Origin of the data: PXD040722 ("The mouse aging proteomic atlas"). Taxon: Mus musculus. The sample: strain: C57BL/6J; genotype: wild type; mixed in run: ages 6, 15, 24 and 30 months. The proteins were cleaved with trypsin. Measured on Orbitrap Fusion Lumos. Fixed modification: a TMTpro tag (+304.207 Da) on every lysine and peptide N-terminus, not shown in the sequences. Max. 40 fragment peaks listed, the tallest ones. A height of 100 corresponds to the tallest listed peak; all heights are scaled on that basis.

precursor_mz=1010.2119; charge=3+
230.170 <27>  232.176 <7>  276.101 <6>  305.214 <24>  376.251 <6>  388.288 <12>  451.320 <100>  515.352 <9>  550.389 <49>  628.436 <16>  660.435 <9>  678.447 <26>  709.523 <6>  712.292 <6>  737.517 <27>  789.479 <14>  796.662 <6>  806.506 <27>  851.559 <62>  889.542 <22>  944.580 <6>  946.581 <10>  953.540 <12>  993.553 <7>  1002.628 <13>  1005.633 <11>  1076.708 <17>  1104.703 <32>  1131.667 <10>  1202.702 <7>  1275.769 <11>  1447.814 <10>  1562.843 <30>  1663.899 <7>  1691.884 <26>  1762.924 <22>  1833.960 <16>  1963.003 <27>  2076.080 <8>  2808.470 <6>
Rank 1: KNPGVGNGDDEAAELM[Oxidation]QQVK - 99%
Modifications: oxidation on M16
Precursor error: +0.7 ppm
Share of listed intensity explained: 85%
Bond coverage: 16 of 19
Species: Mus musculus
Precursor neutral mass: 3027.614 Da
Fragment assignments:
internal M[Oxidation]Q: 276.101
tag ion: 305.214
y1: 451.320
y2: 550.389
y3-H2O: 660.435
y3: 678.447
a1: 709.523
b1: 737.517
y4-NH3: 789.479
y4: 806.506
b2: 851.559
y5-CH4SO: 889.542
y5: 953.540
y6-CH4SO: 1002.628
b4: 1005.633
a5: 1076.708
b5: 1104.703
y7-CH4SO: 1131.667
y8-CH4SO: 1202.702
b7: 1275.769
b9: 1447.814
b10: 1562.843
a11: 1663.899
b11: 1691.884
b12: 1762.924
b13: 1833.960
b14: 1963.003
b15: 2076.080